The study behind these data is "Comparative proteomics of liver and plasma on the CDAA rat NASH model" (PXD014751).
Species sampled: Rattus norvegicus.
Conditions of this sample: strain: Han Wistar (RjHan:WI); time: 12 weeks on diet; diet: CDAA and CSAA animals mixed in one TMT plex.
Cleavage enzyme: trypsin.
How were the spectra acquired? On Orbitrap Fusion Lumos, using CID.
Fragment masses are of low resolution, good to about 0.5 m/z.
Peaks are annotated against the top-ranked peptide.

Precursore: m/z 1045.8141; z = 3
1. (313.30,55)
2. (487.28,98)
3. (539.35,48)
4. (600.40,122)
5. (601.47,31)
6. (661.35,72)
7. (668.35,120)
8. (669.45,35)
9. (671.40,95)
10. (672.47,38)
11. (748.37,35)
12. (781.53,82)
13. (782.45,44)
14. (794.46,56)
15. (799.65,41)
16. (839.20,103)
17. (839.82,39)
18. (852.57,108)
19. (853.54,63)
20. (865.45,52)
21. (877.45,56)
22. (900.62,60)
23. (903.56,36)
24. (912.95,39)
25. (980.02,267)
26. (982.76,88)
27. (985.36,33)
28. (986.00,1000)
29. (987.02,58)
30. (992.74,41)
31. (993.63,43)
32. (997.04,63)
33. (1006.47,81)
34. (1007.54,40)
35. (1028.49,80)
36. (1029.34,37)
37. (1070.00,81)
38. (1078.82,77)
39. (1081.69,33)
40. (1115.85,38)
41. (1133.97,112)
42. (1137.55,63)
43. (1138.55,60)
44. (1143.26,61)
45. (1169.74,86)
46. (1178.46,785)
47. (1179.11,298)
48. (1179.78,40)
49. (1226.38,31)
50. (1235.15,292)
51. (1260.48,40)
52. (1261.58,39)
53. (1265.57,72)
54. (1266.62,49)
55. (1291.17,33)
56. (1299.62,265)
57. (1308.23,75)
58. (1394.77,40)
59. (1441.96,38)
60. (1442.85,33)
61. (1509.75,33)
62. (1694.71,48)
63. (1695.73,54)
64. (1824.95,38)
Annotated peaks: 539.35 (y2); 661.35 (b4); 668.35 (y3); 669.45 (y3 iso1); 748.37 (b5); 781.53 (y4); 782.45 (y4 iso1); 839.20 (b13-H2O++); 852.57 (y5); 853.54 (y5 iso1); 877.45 (b6); 903.56 (b14-H2O++); 1006.47 (b7); 1007.54 (b7 iso1); 1081.69 (y7); 1137.55 (b8); 1178.46 (b19++); 1265.57 (b9); 1266.62 (b9 iso1); 1694.71 (b13); 1695.73 (b13 iso1)
Peptide candidates: {"[+229.1629]-NADMSEEMQQDSVEC[+57.0215]ATQALEK[+229.1629]Y": 0.90}
Modifications: a TMT 6/10/11-plex tag on the N-terminus, carbamidomethylation on C15 and a TMT 6/10/11-plex tag on K22 | Elemental formula: C123[13C]8H209N31[15N]2O49S3 | Explained intensity: 32% | Bonds covered: 12 of 22 | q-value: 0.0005 | Taxon: Rattus norvegicus | Neutral mass: 3134.420 Da | Specificity: one end was not made by the enzyme | Order not shown by the fragments: N1-M4, Q10-V13, E14-A16, T17-Q18, K22-Y23